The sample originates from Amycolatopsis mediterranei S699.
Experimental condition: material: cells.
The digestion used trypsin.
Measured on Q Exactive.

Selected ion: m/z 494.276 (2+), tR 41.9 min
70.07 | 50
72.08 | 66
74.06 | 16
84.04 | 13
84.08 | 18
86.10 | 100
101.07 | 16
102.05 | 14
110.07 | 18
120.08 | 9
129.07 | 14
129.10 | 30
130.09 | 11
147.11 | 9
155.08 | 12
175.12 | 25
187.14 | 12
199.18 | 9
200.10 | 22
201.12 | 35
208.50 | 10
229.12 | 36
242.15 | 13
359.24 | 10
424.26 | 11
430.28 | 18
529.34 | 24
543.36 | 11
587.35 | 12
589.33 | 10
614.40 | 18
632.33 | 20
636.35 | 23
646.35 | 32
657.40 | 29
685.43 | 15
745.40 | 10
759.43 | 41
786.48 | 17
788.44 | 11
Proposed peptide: GAAMQVAALR
ID confidence: 99%
Molecular formula: C41H74N14O12S
Backbone bonds with an ion: 7 of 9
Species: Amycolatopsis mediterranei
Observed mass: 986.537 Da
Peaks accounted for:
imm(V)	72.08
imm(Q-NH3)	84.04
imm(L/I)	86.10
a2	101.07
b2	129.07
y1	175.12
b3	200.10
internal VAA	242.15
y3	359.24
y4	430.28
y5	529.34
y6	657.40
y7	788.44
Probable co-eluting peptide: TTTAAALALR [z=2] - y5 543.36, y6 614.40, y7 685.43, y8 786.48